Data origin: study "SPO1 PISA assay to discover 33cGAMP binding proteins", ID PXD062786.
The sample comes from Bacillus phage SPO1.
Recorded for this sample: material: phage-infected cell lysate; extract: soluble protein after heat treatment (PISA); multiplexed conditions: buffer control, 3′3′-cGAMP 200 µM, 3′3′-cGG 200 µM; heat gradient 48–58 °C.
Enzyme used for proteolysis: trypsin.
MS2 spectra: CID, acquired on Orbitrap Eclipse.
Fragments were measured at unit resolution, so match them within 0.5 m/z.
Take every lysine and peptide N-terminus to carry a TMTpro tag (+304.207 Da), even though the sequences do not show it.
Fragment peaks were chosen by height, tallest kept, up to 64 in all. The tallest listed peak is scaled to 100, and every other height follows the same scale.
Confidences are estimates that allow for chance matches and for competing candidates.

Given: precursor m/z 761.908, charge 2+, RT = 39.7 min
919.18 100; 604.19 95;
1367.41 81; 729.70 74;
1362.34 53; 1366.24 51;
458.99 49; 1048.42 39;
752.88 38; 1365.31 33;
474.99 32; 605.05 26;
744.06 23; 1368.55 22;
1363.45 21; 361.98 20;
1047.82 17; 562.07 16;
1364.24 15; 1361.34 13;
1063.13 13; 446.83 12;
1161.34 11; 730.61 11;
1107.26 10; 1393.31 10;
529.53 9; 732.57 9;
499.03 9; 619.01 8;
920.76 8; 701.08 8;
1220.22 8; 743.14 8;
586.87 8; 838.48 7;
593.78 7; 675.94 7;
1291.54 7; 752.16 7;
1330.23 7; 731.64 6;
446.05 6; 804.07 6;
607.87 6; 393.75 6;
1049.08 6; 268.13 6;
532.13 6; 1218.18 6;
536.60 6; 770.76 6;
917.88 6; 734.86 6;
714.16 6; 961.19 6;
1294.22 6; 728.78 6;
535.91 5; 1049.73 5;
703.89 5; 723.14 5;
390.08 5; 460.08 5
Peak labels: 361.98 (b1); 474.99 (b2); 499.03 (y5-H2O); 562.07 (b3); 604.19 (y6); 605.05 (y6 iso1); 619.01 (b4); 701.08 (y7-H2O); 752.88 (p-H2O++); 804.07 (b6); 919.18 (b7); 961.19 (y10); 1048.42 (y11); 1107.26 (b9); 1161.34 (y12); 1220.22 (b10); 1291.54 (b11)
Peptide call: GISGGQDSTLAGR, probability 99%
Backbone bonds with an ion: 9 of 12 | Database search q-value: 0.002